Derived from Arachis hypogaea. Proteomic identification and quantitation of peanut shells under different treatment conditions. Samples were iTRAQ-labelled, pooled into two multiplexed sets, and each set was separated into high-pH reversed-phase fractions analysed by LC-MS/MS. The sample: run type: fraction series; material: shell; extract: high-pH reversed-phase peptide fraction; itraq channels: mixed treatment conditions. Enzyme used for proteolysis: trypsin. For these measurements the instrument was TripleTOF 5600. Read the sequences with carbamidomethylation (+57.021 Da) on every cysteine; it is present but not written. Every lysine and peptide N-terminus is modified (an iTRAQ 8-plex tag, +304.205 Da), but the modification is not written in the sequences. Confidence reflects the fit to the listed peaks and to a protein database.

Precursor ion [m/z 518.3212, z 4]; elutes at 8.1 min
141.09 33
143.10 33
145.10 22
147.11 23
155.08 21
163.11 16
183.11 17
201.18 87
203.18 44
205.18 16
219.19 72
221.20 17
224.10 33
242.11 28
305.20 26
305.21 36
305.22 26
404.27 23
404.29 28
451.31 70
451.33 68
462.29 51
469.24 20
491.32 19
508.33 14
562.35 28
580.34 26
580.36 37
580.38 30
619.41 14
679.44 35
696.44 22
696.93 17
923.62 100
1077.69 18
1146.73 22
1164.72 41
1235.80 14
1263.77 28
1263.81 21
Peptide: VSKPGSVQVEK [secure]
Chemical formula: C71[13C]21H160N23[15N]3O26
Monoisotopic mass: 2069.2613 Da
Mass error: -2.7 ppm
Share of listed intensity explained: 35%
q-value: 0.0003
From protein: anthranilate synthase (Ahy_A09g041869, A0A445BE74)
Position in protein: 415-425
Annotation: 404.29 b1 | 451.33 y1 | 491.32 b2 | 562.35 y2-H2O | 580.36 y2 | 679.44 y3 | 696.44 b8^2 | 923.62 b3 | 1077.69 b5 | 1146.73 b6-H2O | 1164.72 b6 | 1235.80 a7 | 1263.77 b7